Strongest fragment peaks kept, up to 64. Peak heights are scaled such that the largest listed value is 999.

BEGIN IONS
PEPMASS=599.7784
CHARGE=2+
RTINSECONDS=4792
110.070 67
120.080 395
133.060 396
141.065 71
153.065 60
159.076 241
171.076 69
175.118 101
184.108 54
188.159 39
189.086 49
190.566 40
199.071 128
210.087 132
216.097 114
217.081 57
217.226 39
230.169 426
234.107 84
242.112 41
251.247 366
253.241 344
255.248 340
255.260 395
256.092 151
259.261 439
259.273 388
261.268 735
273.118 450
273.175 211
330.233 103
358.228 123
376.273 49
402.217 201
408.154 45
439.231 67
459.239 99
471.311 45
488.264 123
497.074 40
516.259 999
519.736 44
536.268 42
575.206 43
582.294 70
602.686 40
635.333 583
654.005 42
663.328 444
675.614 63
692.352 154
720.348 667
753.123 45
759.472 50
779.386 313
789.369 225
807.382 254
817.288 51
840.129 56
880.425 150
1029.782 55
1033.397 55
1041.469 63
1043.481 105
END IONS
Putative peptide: [+229.1629]-GDGGFGSTGTN
Chance of being right: 0.99
Modified residues: a TMT 6/10/11-plex tag on the N-terminus; Chemical formula: C46[13C]4H76N13[15N]O20; Theoretical neutral mass: 1197.5465 Da; Intensity explained: 50%; Cleavages seen: 8 of 10; Residues the ladder does not order: G1-D2, T8-G9
Assigned peaks:
m/z 133.060: y1
m/z 234.107: y2
m/z 402.217: b2
m/z 459.239: b3
m/z 516.259: b4
m/z 663.328: b5
m/z 720.348: b6
m/z 807.382: b7
m/z 216.097: y2-H2O
m/z 217.081: y2-NH3
m/z 273.118: y3-H2O
m/z 789.369: b7-H2O
m/z 488.264: a4
m/z 635.333: a5
m/z 692.352: a6
m/z 779.386: a7
m/z 120.080: imm F
m/z 230.169: intact tag

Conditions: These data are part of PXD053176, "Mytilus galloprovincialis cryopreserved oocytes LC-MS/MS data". Biological source: Mytilus galloprovincialis. The sample was digested using trypsin. Note that the instrument was LTQ Orbitrap Elite.